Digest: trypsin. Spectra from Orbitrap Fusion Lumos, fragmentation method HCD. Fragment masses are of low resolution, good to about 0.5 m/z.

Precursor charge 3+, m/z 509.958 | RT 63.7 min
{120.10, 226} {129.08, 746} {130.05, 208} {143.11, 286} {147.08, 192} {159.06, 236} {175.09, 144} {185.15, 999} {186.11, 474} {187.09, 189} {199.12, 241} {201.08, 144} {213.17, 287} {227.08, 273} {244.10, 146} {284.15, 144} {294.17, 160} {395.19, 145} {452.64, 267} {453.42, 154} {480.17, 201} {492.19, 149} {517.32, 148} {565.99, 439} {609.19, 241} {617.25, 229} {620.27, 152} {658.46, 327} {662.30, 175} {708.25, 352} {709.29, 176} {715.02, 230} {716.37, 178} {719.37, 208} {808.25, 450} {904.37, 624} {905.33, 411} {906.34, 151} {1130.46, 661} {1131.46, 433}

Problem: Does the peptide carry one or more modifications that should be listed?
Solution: No, nothing to report.

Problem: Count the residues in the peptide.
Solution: Residues: 13.

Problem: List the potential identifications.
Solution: {"VIGKPEPVVEWFK": "99%"}

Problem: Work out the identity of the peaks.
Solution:
120.10  F immonium
129.08  y1-H2O
147.08  y1
159.06  W immonium
185.15  a2
213.17  b2
294.17  y2
395.19  y6-H2O^2
452.64  y7^2
480.17  y3
517.32  y8^2
565.99  y9^2
609.19  y4
658.46  y11^2
708.25  y5
709.29  y5 iso1
715.02  y12^2
904.37  y7
905.33  y7 iso1
1130.46  y9
1131.46  y9 iso1

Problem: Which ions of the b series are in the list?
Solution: b2.